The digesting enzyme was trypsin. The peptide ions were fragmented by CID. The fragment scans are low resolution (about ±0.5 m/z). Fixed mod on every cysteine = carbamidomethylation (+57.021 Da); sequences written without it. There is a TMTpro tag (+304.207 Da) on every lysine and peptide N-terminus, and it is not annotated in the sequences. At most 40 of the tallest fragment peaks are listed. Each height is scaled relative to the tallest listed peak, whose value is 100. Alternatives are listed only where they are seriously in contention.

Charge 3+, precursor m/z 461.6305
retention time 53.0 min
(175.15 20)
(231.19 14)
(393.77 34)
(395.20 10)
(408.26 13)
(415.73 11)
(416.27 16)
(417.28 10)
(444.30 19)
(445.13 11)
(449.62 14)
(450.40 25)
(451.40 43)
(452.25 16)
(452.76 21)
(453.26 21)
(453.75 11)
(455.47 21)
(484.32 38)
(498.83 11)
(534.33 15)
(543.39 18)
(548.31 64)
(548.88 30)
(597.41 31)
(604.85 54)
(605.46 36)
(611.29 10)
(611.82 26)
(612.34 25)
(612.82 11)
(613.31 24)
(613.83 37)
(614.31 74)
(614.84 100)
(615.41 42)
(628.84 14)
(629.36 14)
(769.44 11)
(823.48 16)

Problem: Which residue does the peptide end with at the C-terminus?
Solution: The residue is arginine (R).

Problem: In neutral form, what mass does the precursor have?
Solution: 1381.870 Da [(m/z − 1.00728) × 3].

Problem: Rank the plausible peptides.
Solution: RVPELPVIR
Certainty: near certain, 99%

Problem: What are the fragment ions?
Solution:
y1: 175.15
b1++: 231.19
b4++: 393.77
b5++: 450.40
y4: 484.32
b6++: 498.83
b2-NH3: 543.39
b7++: 548.31
y5: 597.41
b8++: 604.85
a3: 629.36
y7: 823.48

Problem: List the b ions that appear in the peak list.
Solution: b1, b4, b5, b6, b7 and b8.

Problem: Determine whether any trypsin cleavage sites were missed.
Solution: The enzyme failed to cut after R1, giving a count of 1.

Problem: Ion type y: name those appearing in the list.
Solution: y1, y4, y5 and y7.

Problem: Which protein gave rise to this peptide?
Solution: Lipid droplet-associated hydrolase (LDAH, Q9H6V9), residues 151 to 159.